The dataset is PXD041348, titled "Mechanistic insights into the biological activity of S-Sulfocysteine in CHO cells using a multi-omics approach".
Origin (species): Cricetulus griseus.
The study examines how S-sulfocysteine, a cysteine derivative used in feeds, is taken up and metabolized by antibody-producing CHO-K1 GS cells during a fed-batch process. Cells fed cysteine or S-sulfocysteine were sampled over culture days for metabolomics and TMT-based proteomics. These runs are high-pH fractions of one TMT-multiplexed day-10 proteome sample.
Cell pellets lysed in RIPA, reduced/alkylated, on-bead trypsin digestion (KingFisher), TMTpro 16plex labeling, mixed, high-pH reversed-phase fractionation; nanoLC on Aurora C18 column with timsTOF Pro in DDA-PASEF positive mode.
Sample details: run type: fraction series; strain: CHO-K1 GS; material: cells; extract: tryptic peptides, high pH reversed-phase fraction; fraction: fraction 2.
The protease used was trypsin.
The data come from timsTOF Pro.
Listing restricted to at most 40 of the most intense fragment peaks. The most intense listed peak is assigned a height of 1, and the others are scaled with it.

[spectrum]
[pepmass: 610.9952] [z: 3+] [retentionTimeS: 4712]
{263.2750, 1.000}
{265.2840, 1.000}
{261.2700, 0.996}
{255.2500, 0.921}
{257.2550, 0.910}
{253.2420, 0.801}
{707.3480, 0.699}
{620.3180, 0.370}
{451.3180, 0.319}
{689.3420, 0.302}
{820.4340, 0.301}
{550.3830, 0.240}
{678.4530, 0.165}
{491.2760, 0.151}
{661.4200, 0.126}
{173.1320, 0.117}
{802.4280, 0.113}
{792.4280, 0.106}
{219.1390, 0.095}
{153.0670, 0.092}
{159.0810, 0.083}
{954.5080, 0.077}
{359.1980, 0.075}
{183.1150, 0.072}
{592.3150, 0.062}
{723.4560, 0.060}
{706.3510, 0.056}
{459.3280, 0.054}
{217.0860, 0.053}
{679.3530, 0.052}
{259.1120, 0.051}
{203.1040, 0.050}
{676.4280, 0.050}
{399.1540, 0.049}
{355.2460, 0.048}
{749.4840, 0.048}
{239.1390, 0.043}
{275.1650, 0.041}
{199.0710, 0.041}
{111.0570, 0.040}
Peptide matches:
#1 (tmtpro)-GEESLM(ox)DAQVK(tmtpro) | almost certain
Formula: C65[13C]14H133N15[15N]4O27S
Precursor mass error: -2.9 ppm
Bonds covered: 7 of 10
Order taken from the database: G1-E2, M6-D7, A8-Q9
Matched peaks:
* 451.3180 = y1
* 550.3830 = y2
* 749.4840 = y4
* 491.2760 = b2
* 620.3180 = b3
* 707.3480 = b4
* 820.4340 = b5
* 661.4200 = y3-17
* 689.3420 = b4-18
* 802.4280 = b5-18
* 679.3530 = a4